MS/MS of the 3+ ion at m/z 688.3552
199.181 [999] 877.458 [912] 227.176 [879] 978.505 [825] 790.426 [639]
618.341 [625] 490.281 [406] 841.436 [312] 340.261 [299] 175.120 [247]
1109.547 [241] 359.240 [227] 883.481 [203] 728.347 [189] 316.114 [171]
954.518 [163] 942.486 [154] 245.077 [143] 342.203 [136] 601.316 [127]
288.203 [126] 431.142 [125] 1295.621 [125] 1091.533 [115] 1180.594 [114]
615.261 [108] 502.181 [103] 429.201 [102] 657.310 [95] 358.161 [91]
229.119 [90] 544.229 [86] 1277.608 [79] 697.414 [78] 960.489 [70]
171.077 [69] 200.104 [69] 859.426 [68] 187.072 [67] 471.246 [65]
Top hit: LIILDEADAMTSTAQMALR (99%)
Modified residues: none; Calculated monoisotopic mass: 2062.0439 Da; Mass error: -0.0 ppm; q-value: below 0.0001; Protein match: Replication factor C subunit 3 (FUG_LOCUS355990, A0A4U9FAU9); Position in protein: 718-736; Protein's organism: Gibberella zeae
Peaks accounted for:
  175.120 y1 +R
  288.203 y2 +L
  359.240 y3 +A
  490.281 y4 +M
  618.341 y5 +Q
  790.426 y7 +TA
  877.458 y8 +S
  978.505 y9 +T
  1109.547 y10 +M
  1180.594 y11 +A
  1295.621 y12 +D
  227.176 b2 +LI
  340.261 b3 +I
  697.414 b6 +LDE
  883.481 b8 +AD
  954.518 b9 +A
  601.316 y5-NH3
  960.489 y9-H2O
  1091.533 y10-H2O
  1277.608 y12-H2O
  199.181 a2
  187.072 internal AD
  200.104 internal AQ
  229.119 internal LD
  245.077 internal DE
  316.114 internal DEA
  342.203 internal ILD
  358.161 internal LDE
  429.201 internal LDEA
  431.142 internal DEAD
  471.246 internal ILDE

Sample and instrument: The sample originates from Fusarium graminearum. Stress granule-enriched fraction separated by SDS-PAGE; bands excised and trypsin digested; EASY-nLC-1000 with PepMap C18, 90 min gradient; Q Exactive, positive mode, data-dependent top-10 HCD. Recorded for this sample: extract: stress granule-enriched fraction. The enzyme used for digestion was trypsin. Spectra were acquired on Q Exactive.